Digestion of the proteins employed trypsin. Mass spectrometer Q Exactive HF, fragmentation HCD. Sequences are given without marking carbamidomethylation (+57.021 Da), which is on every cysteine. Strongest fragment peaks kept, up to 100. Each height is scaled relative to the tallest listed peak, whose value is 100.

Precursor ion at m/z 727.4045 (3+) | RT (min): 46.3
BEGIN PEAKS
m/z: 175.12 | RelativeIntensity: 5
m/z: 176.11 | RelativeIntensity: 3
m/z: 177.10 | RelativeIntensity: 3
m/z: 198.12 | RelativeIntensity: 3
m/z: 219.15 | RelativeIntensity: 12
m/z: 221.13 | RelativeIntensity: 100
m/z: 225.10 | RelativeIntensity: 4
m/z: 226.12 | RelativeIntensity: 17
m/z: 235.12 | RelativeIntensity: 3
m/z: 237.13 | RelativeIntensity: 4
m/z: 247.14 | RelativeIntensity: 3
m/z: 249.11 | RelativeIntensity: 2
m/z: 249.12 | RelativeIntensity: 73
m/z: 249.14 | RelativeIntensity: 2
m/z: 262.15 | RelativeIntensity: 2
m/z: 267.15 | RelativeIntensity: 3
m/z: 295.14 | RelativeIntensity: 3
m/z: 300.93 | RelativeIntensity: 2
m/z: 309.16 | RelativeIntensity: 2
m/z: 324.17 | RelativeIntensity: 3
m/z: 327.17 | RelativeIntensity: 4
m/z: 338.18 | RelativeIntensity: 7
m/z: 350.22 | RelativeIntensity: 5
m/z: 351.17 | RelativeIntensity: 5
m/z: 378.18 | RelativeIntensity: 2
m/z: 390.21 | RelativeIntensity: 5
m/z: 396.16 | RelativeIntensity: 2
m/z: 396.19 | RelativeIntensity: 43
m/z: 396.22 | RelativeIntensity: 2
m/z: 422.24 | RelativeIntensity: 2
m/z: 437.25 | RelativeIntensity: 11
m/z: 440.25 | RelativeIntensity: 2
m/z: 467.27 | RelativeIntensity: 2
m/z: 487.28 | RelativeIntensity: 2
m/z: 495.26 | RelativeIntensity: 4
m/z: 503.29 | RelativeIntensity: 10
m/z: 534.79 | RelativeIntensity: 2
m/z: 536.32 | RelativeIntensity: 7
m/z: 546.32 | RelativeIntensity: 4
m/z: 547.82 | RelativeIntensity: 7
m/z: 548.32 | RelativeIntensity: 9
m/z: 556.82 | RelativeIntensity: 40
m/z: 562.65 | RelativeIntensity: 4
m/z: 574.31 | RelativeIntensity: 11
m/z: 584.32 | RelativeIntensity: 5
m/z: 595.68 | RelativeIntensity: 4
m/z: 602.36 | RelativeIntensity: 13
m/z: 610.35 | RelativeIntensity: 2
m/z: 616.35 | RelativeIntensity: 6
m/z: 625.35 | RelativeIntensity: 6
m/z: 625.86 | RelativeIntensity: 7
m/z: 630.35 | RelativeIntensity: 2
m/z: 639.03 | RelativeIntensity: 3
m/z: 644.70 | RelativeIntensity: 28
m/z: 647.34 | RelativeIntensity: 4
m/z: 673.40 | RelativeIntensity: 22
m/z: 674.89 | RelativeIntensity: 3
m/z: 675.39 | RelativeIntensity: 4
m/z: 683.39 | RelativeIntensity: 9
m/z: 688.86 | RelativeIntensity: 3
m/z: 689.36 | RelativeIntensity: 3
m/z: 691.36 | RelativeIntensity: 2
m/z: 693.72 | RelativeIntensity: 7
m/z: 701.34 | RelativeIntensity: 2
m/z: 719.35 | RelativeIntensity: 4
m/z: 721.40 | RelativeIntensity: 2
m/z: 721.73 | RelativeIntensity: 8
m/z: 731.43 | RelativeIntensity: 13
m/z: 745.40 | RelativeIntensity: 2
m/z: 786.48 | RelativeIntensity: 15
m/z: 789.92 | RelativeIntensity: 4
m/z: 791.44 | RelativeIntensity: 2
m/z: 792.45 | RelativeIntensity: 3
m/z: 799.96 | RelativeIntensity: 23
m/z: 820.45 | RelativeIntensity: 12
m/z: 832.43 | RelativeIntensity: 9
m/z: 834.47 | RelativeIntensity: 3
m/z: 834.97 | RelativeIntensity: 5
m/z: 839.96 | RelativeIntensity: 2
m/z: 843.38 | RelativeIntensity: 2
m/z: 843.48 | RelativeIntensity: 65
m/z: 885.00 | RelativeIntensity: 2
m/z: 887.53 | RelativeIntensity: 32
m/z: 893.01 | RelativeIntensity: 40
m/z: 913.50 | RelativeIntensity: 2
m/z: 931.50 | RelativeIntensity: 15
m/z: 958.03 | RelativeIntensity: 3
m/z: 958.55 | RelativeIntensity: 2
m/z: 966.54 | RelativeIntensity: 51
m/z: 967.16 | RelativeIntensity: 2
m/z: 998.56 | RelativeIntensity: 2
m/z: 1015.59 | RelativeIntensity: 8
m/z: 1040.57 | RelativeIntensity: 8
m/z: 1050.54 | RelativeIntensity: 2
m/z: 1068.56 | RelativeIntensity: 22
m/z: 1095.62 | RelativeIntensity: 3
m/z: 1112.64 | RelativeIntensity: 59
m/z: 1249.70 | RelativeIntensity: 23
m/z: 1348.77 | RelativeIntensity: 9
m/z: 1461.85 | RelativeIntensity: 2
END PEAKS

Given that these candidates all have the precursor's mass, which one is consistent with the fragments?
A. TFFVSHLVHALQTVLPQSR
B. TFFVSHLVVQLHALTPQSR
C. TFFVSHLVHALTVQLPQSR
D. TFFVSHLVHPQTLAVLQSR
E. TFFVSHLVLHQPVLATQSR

Best fit: D
Totals of matched b and y ions: 23 for A, 19 for B, 23 for C, 31 for D and 20 for E.

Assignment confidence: very strong
Assignments: 175.12 y1, 262.15 y2, 390.21 y3, 503.29 y4, 602.36 y5, 673.40 y6, 786.48 y7, 887.53 y8, 1015.59 y9, 1112.64 y10, 556.82 y10^2, 1249.70 y11, 625.35 y11^2, 1348.77 y12, 674.89 y12^2, 1461.85 y13, 731.43 y13^2, 799.96 y14^2, 843.48 y15^2, 893.01 y16^2, 595.68 y16^3, 966.54 y17^2, 644.70 y17^3, 693.72 y18^3, 249.12 b2, 396.19 b3, 495.26 b4, 719.35 b6, 832.43 b7, 931.50 b8, 1068.56 b9, 534.79 b9^2, 647.34 b11^2, 789.92 b14^2, 998.56 y9-NH3, 1095.62 y10-NH3, 547.82 y10-H2O^2, 548.32 y10-NH3^2, 616.35 y11-H2O^2, 791.44 y14-NH3^2, 834.47 y15-H2O^2, 958.03 y17-NH3^2, 378.18 b3-H2O, 701.34 b6-H2O, 913.50 b8-H2O, 1050.54 b9-H2O, 574.31 b10-H2O^2, 688.86 b12-H2O^2, 745.40 b13-H2O^2, 221.13 a2, 467.27 a4, 691.36 a6, 1040.57 a9, 721.40 p-H2O^3, 721.73 p-NH3^3, 198.12 int. PQ-CO, 219.15 int. FV-CO, 225.10 int. SH, 226.12 int. PQ, 235.12 int. HP, 237.13 int. VH, 247.14 int. FV, 267.15 int. FF-CO, 295.14 int. FF, 309.16 int. PQT-H2O, 324.17 int. VSH, 327.17 int. PQT, 338.18 int. SHL, 350.22 int. HLV, 437.25 int. VSHL, 440.25 int. PQTL, 487.28 int. HLVH, 610.35 int. PQTLAV, 625.86 y11^2+i, 675.39 y12^2+i, 689.36 b12-H2O^2+i, 834.97 y15-H2O^2+i